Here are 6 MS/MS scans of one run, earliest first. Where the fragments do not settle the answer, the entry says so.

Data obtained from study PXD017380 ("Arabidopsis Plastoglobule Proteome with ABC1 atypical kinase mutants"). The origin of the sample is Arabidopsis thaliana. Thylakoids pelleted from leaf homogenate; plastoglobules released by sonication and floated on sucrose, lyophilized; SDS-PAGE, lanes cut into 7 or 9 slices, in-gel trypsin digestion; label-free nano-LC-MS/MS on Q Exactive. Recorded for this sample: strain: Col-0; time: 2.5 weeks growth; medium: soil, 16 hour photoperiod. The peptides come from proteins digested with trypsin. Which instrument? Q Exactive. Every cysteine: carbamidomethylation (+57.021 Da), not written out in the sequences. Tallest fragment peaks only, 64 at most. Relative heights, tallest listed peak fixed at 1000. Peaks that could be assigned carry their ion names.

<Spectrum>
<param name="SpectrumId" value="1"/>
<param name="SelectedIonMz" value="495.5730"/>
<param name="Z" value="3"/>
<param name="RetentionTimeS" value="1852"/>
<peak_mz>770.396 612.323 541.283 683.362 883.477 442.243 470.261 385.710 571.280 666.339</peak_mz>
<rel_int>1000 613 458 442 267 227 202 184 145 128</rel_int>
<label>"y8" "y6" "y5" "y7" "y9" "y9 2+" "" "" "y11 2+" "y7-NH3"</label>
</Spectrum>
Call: DEVEELSAAASHAR
How sure: 90%
Other possibilities: n/a
Specificity: one end was not made by the enzyme

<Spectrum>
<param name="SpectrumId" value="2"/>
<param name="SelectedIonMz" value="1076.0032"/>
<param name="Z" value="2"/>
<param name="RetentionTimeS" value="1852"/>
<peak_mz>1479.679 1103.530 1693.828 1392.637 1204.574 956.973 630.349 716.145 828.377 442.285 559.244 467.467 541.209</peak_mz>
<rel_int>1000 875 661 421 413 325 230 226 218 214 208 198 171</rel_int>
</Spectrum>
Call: no reliable match

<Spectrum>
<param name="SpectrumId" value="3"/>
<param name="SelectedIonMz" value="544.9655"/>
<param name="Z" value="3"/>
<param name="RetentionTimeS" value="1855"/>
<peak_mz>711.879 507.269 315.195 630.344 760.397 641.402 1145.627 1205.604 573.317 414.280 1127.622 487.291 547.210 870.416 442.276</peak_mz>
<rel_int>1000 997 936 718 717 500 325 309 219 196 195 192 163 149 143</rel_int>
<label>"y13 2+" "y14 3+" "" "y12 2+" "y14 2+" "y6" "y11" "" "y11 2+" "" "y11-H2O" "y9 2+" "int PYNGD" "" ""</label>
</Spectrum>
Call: LPYNGDGFKVQVPAK
How sure: 90%
Other possibilities: n/a
Specificity: one end was not made by the enzyme

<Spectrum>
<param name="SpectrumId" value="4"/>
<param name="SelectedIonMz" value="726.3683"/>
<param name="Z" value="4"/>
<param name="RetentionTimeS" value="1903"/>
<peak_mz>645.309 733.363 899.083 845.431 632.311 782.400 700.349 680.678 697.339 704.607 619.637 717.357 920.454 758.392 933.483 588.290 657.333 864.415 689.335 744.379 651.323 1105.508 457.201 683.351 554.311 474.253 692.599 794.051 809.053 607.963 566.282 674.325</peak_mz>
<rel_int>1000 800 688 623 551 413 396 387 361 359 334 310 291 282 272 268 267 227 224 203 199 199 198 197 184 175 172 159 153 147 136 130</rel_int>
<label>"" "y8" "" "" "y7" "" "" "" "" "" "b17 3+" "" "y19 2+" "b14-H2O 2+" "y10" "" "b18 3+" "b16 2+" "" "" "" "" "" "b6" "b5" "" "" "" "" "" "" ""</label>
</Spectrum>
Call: AFVVHELKDDLGKGGHELSLTTGNAGGR with an aluminium ion in place of three protons (+23.958 Da) (unlocalised)
How sure: 40%
Other possibilities: another sequence or form (confidence 60%)

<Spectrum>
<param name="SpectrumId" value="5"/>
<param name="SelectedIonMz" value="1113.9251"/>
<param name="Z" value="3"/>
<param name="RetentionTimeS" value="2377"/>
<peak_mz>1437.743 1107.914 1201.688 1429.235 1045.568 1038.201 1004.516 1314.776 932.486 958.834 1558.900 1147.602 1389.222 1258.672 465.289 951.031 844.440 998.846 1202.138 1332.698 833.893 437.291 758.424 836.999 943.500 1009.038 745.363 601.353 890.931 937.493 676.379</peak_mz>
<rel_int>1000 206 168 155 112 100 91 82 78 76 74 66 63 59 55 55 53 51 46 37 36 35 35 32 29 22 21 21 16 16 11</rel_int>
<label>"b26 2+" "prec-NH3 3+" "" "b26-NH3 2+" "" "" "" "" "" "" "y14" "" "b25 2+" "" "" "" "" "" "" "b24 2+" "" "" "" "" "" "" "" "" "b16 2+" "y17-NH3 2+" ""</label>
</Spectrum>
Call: KDNHQIVGFHGKSSNMLHQLGVHVIPNGFK as its M+1 isotope
How sure: 15%
Other possibilities: KDNHQIVGFHGKSSNMLHQLGVHVLPNGFK as its M+1 isotope (confidence 15%); another sequence or form (confidence 70%)
These differ only by I and L, which have the same mass.

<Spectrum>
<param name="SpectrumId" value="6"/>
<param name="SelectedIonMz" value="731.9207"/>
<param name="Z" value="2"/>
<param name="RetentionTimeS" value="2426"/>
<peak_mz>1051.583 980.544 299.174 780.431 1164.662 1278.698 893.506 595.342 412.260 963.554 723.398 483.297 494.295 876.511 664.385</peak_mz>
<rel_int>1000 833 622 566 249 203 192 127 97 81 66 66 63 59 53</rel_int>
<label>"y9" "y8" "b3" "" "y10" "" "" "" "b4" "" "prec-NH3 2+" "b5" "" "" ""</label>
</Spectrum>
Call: NAILAIM(ox)SIYKLP
How sure: 70%
Other possibilities: another sequence or form (confidence 30%)